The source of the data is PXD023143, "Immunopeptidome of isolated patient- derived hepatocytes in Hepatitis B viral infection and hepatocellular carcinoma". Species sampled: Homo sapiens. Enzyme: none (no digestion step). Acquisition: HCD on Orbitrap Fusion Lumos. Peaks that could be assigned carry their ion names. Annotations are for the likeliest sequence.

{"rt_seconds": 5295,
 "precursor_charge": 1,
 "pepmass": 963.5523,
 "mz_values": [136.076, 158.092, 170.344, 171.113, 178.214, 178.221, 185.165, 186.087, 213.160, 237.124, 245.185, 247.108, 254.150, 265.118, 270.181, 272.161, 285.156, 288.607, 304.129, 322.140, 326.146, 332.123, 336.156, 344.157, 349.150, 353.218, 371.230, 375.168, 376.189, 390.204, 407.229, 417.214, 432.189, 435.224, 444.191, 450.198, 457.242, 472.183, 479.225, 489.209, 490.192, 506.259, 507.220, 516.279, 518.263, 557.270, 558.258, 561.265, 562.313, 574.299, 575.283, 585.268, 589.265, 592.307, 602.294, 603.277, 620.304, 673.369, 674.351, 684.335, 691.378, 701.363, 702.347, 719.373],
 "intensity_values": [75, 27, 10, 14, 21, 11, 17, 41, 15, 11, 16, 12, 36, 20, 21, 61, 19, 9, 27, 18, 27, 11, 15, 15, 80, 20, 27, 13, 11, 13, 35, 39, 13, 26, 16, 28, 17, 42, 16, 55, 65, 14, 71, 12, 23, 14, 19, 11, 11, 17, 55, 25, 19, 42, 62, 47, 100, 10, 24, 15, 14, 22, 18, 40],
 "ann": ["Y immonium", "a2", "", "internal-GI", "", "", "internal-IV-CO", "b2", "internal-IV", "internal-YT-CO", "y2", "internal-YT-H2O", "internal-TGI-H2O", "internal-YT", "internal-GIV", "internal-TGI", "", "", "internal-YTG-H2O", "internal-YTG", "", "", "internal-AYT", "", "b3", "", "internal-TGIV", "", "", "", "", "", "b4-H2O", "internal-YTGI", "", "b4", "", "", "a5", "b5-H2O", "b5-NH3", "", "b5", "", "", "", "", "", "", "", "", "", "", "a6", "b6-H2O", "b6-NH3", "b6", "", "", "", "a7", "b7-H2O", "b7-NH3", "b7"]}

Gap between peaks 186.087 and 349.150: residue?
Spacing 163.063 -> tyrosine (Y), residue mass 163.063.

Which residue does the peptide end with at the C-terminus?
Leucine or isoleucine [L/I].

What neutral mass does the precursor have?
Mass (neutral) 962.545 Da, computed as (m/z − 1.00728) × 1.

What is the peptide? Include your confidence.
NAYTGIVLL - 99%

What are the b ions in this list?
b2, b3, b4, b5, b6 and b7.

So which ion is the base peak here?
m/z: 620.304 | Ion: b6 | Description: the first 6 residues (NAYTGI), charge 1+

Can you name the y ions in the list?
y2.